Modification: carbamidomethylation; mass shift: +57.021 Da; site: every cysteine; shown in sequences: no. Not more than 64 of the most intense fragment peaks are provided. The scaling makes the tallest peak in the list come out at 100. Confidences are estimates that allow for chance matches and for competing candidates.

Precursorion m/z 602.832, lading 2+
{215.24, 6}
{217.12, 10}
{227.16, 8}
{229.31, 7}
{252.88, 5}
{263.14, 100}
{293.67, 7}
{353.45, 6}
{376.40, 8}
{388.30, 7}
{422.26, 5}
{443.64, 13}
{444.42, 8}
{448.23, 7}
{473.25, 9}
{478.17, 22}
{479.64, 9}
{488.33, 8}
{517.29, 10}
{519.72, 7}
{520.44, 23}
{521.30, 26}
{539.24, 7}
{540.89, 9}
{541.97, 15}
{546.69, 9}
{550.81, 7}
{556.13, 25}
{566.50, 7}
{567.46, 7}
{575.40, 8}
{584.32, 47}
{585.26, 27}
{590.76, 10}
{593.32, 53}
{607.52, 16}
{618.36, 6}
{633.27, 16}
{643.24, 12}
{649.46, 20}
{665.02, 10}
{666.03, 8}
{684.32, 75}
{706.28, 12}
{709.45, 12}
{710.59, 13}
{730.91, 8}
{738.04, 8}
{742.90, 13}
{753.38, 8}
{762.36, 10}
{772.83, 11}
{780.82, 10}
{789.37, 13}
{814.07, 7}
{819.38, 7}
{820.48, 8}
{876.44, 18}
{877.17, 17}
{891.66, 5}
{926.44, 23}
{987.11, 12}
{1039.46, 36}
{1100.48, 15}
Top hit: TILDLQNQLF [almost certain]
Elemental formula: C55H89N13O17
Monoisotopic mass: 1203.6499 Da
Matched intensity: 25%
Bonds covered: 7 of 9
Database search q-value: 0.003
Neutral mass: 1203.649 Da
Marked peaks: b6 = 684.32; b9 = 1039.46; y4 = 521.30; b5 = 556.13; b8 = 926.44; y5 = 649.46; y7 = 877.17; y6 = 762.36; b2 = 215.24

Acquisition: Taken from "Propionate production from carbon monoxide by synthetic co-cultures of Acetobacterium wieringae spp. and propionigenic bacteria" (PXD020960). The study's record names Acetobacterium wieringae and Anaerotignum neopropionicum DSM 3847. Cell pellets lysed in SDS buffer with sonication; 60 µg protein run shortly on SDS-PAGE, lane cut into four slices, reduced, alkylated, in-gel trypsin digested, C18 cleanup; nanoLC C18 reversed phase, LTQ-Orbitrap XL positive mode, data-dependent CID MS/MS, label-free quantitation. Recorded for this sample: strain: Acetobacterium wieringae strain JM + Anaerotignum neopropionicum DSM 3847; material: cell pellet; treatment: carbon monoxide with 20 mM acetate; medium: basal medium with 1 mM formate, 0.1 g/L yeast extract, 20 mM acetate, CO/N2/CO2 (50:30:20) headspace; time: day 15; extract: SDS lysate, in-gel trypsin digest; fraction: gel slice 3. Proteolytic enzyme: trypsin. Method used for fragmentation: CID. Fragment m/z values are accurate only to about 0.5.